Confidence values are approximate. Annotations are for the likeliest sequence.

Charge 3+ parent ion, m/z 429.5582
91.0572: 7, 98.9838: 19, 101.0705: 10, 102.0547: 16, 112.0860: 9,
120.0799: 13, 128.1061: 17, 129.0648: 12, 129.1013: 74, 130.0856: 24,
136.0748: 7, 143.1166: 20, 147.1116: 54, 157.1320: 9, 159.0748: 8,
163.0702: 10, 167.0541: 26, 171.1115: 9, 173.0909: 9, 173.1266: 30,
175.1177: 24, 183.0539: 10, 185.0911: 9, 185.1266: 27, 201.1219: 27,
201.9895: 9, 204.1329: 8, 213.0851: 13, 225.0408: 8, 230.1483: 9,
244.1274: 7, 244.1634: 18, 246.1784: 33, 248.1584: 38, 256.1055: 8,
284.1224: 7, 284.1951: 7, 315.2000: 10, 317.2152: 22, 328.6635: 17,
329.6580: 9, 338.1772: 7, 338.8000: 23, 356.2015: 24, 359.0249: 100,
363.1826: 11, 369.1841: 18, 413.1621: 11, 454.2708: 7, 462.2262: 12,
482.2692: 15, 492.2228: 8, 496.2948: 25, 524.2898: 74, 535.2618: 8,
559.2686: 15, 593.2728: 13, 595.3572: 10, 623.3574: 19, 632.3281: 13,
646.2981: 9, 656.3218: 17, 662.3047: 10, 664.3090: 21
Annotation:
101.0705 → a1
102.0547 → imm. E
112.0860 → imm. R-NH3
129.1013 → y1-H2O
130.0856 → y1-NH3
147.1116 → y1
173.0909 → y3-H2O(2+)
230.1483 → y2-H2O
248.1584 → y2
356.2015 → b3
363.1826 → y3
492.2228 → y4
496.2948 → a5
524.2898 → b5
593.2728 → y5
623.3574 → b6
646.2981 → y6-H2O
664.3090 → y6
Suggested sequence: QRAPAVATEDTK
Confidence: confident
Alternative assignments: n/a
Chemical formula: C53H91N17O20
Precursor error: -7.6 ppm
Intensity explained: 38%
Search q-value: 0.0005
Source protein: Uncharacterized protein (NITMOv2_1058, A0A0K2G9F8)
Position in protein: 113-124

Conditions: The sample was sourced from Nitrospira moscoviensis. Recorded for this sample: run type: fraction series; strain: M-1; genome: NZ_CP011801.1; material: cells; medium: NOB mineral salts medium with nitrite; setting: membrane bioreactor, steady state; extract: soluble protein fraction, high pH reversed-phase fractionated; fraction: high pH fraction 1. Digestion: trypsin. The mass spectrometer was Q Exactive.